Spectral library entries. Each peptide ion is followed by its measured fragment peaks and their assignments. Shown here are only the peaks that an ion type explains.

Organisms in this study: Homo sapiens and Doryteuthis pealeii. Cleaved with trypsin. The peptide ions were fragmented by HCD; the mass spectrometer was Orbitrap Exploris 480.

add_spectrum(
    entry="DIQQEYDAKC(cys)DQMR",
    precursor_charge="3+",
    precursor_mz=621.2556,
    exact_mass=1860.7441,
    peaks=[(175.119,9,"y1"),(200.139,4,"AK internal"),(201.123,100,"a2"),(229.118,11,"b2"),(230.112,2,"QE-CO internal"),(240.098,17,"QE-H2O internal"),(257.124,4,"QQ internal"),(258.108,3,"QE internal"),(279.097,4,"YD internal"),(306.159,3,"y2"),(357.177,3,"b3"),(390.129,3,"EYD-H2O internal"),(408.140,2,"EYD internal"),(434.217,13,"y3"),(450.180,5,"y6 2+"),(485.698,14,"y7 2+"),(543.211,8,"y8 2+"),(549.244,7,"y4"),(624.743,10,"y9 2+"),(680.259,5,"y10-H2O 2+"),(689.264,8,"y10 2+"),(744.289,8,"y11-H2O 2+"),(744.783,15,"y11-NH3 2+"),(753.295,4,"y11 2+"),(771.257,28,"y5"),(808.318,11,"y12-H2O 2+"),(808.812,26,"y12-NH3 2+"),(817.321,3,"y12 2+"),(899.352,12,"y6"),(970.388,16,"y7"),(1068.394,2,"y8-NH3"),(1085.415,13,"y8"),(1248.480,9,"y9"),(1377.521,6,"y10")]
)
Confidence: 90%